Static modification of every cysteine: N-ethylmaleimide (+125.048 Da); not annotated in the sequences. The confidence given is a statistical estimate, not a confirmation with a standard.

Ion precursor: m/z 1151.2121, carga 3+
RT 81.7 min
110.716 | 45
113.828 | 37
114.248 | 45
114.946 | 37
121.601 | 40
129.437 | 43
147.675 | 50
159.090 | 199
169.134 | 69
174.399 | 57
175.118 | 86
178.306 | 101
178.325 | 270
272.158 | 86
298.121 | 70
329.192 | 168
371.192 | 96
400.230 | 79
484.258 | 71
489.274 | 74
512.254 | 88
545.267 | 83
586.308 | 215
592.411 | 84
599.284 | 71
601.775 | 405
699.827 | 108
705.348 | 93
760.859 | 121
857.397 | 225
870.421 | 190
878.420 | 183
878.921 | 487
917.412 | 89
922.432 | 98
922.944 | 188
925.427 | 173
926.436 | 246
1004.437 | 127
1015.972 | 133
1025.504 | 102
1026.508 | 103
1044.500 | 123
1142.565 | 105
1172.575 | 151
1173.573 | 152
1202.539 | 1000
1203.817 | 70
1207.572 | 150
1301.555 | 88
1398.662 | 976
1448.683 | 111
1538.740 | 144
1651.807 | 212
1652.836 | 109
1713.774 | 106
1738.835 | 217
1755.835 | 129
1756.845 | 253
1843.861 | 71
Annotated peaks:
  175.12 y1 +R
  329.19 y3 +PG
  400.23 y4 +A
  586.31 y5 +W
  917.41 y8 +SED
  1004.44 y9 +S
  1202.54 y11 +PT
  601.78 y11^2+
  1398.66 y13 +PV
  699.83 y13^2+
  1713.77 y16 +PSM
  857.40 y16^2+
  371.19 b3 +IEQ
  1044.50 b8
  1207.57 b9 +Y
  1538.74 b12 +PSF
  1651.81 b13 +I
  1738.84 b14 +S
  1026.51 b8-H2O
  760.86 b12-H2O^2+
  512.25 internal PSMPV
  159.09 Imm-W
Top hit: IEQWTETRYPSFISPSMPVPTSSEDWAPGR, fairly high, 90%
Elemental formula: C155H227N39O49S
Precursor mass error: -1.3 ppm
Cleavages seen: 14 of 29
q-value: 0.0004
Residues the ladder does not order: I1-Q3, W4-R8, P10-F12, P15-M17, P18-V19, P20-T21, S23-D25, P28-G29

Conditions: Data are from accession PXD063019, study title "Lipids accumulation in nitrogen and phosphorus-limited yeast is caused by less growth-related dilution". The study's record names Yarrowia lipolytica and Rhodotorula toruloides. Conditions of this sample: strain: IFO0880; material: cells; method: label-free data-dependent acquisition, Orbitrap Fusion Lumos. Proteolysis was carried out with trypsin. Dissociation method: HCD.